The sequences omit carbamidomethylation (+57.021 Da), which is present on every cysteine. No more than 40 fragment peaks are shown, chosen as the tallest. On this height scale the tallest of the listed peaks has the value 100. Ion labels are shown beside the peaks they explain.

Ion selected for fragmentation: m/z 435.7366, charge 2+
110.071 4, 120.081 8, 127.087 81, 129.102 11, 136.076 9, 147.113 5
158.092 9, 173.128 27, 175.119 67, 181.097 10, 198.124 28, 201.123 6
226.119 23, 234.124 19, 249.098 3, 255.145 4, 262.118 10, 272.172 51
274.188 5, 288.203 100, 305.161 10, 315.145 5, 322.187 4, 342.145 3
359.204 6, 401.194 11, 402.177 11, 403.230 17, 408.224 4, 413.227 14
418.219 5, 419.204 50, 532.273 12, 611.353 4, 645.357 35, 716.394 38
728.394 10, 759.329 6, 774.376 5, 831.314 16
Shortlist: unassigned

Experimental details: The sample was prepared from Homo sapiens. Sample details: material: intervertebral disc; extract: 4M guanidine hydrochloride extract, tryptic peptides; fraction: high pH reversed-phase fraction 2. Proteins were subjected to digestion with trypsin. Instrument = Orbitrap Fusion Lumos; fragmentation = HCD.